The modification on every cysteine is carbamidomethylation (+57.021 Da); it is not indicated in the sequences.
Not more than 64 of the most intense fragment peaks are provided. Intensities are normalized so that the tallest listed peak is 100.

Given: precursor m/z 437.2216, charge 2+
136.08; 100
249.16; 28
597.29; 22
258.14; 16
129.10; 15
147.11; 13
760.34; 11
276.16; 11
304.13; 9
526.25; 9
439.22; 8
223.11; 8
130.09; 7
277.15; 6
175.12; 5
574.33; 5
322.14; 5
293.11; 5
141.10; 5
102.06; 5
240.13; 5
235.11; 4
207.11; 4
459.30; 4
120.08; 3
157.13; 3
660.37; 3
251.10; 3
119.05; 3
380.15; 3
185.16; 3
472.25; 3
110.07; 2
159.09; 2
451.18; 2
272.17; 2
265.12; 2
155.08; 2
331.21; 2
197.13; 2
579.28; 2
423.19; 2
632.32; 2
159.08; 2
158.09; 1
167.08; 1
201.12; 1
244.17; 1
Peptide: LYASYEK
Chance of being right: 0.99
Formula: C41H60N8O13 | Calculated monoisotopic mass: 872.4280 Da | Precursor error: +0.8 ppm | Bonds covered: 6 of 6 | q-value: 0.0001 | Protein's organism: Homo sapiens | Measured neutral mass: 872.429 Da | Order taken from the database: none
Peak labels: 147.11 y1 +K | 276.16 y2 +E | 439.22 y3 +Y | 526.25 y4 +S | 597.29 y5 +A | 760.34 y6 +Y | 277.15 b2 +LY | 129.10 y1-H2O | 130.09 y1-NH3 | 258.14 y2-H2O | 579.28 y5-H2O | 249.16 a2 | 159.08 AS internal | 207.11 YA-CO internal | 223.11 SY-CO internal | 235.11 YA internal | 251.10 SY internal | 265.12 YE-CO internal | 293.11 YE internal | 304.13 YAS-H2O internal | 322.14 YAS internal | 380.15 SYE internal | 451.18 ASYE internal | 102.06 imm(E) | 136.08 imm(Y)

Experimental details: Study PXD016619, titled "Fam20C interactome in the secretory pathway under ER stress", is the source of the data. Sample: Homo sapiens. Sample details: strain: HepG2; material: cells; genotype: FLAG-tagged Fam20C overexpression; extract: anti-FLAG immunoprecipitation, in-gel digest. The protein sample was treated with trypsin for digestion. Instrument used: Q Exactive. Fragmentation used: HCD.